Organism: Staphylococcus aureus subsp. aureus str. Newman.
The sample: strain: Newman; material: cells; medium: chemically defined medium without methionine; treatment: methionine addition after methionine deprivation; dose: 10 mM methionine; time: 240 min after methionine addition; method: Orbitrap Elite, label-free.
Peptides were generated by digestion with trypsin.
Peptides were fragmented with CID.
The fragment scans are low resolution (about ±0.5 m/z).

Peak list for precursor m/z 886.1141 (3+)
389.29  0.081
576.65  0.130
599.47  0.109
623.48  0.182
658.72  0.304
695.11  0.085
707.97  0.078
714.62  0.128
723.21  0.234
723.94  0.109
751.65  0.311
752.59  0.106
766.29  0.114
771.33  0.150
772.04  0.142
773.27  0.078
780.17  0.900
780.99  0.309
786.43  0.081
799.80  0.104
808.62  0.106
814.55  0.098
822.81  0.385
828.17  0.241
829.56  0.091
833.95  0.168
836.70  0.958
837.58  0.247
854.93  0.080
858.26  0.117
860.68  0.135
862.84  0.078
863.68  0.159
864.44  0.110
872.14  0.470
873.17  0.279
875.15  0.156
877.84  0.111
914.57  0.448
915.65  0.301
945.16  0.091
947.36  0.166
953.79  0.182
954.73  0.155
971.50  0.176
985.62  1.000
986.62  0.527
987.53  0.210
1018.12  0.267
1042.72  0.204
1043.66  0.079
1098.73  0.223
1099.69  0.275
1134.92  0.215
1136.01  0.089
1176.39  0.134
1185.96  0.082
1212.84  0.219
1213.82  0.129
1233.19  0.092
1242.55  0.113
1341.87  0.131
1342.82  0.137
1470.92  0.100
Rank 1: AREELSSD(+57.02)KLEENIAYQYATIR - 35%; alternatively AREELSSDK(+57.02)LEENIAYQYATIR - 20%; alternatively (+57.02)-AREELSSDKLEENIAYQYATIR - 5%
Annotated peaks for the first candidate:
389.29  0.081 <y3>
576.65  0.130 <unknown>
599.47  0.109 <b5>
623.48  0.182 <y5>
658.72  0.304 <b11 2+>
695.11  0.085 <unknown>
707.97  0.078 <unknown>
714.62  0.128 <unknown>
723.21  0.234 <b12 2+>
723.94  0.109 <unknown>
751.65  0.311 <y6>
752.59  0.106 <y6 iso1>
766.29  0.114 <unknown>
771.33  0.150 <unknown>
772.04  0.142 <unknown>
773.27  0.078 <unknown>
780.17  0.900 <b13 2+>
780.99  0.309 <unknown>
786.43  0.081 <unknown>
799.80  0.104 <unknown>
808.62  0.106 <unknown>
814.55  0.098 <unknown>
822.81  0.385 <unknown>
828.17  0.241 <unknown>
829.56  0.091 <unknown>
833.95  0.168 <unknown>
836.70  0.958 <b14 2+>
837.58  0.247 <unknown>
854.93  0.080 <unknown>
858.26  0.117 <unknown>
860.68  0.135 <unknown>
862.84  0.078 <y21 3+>
863.68  0.159 <unknown>
864.44  0.110 <unknown>
872.14  0.470 <b15 2+>
873.17  0.279 <unknown>
875.15  0.156 <unknown>
877.84  0.111 <unknown>
914.57  0.448 <y7>
915.65  0.301 <y7 iso1>
945.16  0.091 <unknown>
947.36  0.166 <unknown>
953.79  0.182 <b16 2+>
954.73  0.155 <unknown>
971.50  0.176 <unknown>
985.62  1.000 <y8>
986.62  0.527 <y8 iso1>
987.53  0.210 <unknown>
1018.12  0.267 <unknown>
1042.72  0.204 <unknown>
1043.66  0.079 <unknown>
1098.73  0.223 <y9>
1099.69  0.275 <unknown>
1134.92  0.215 <b19 2+>
1136.01  0.089 <unknown>
1176.39  0.134 <b20-H2O 2+>
1185.96  0.082 <unknown>
1212.84  0.219 <y10>
1213.82  0.129 <y10 iso1>
1233.19  0.092 <unknown>
1242.55  0.113 <unknown>
1341.87  0.131 <y11>
1342.82  0.137 <y11 iso1>
1470.92  0.100 <y12>